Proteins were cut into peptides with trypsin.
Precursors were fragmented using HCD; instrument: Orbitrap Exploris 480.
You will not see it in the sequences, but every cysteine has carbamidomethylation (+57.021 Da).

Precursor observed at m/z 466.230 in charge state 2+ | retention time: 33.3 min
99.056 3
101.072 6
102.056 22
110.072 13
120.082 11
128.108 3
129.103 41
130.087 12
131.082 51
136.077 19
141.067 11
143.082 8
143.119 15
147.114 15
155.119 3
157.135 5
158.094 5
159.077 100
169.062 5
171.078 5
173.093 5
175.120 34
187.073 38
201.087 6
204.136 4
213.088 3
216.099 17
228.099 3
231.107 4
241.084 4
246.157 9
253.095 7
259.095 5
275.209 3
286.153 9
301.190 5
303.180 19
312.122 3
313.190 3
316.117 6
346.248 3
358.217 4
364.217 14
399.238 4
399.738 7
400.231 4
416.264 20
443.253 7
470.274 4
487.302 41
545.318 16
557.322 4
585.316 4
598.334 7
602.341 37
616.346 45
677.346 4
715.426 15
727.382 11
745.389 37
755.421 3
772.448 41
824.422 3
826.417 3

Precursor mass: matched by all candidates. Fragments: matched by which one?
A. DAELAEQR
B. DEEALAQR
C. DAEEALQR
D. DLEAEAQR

(C)

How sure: 0.99
Peak identities: 175.120 y1 +R; 303.180 y2 +Q; 416.264 y3 +L; 487.302 y4 +A; 616.346 y5 +E; 745.389 y6 +E; 187.073 b2 +DA; 316.117 b3 +E; 158.094 y1-NH3; 286.153 y2-NH3; 399.238 y3-NH3; 470.274 y4-NH3; 598.334 y5-H2O; 727.382 y6-H2O; 169.062 b2-H2O; 159.077 a2; 173.093 int(AE-CO); 201.087 int(AE); 241.084 int(EE-H2O); 259.095 int(EE); 313.190 int(ALQ); 101.072 imm(Q); 102.056 imm(E)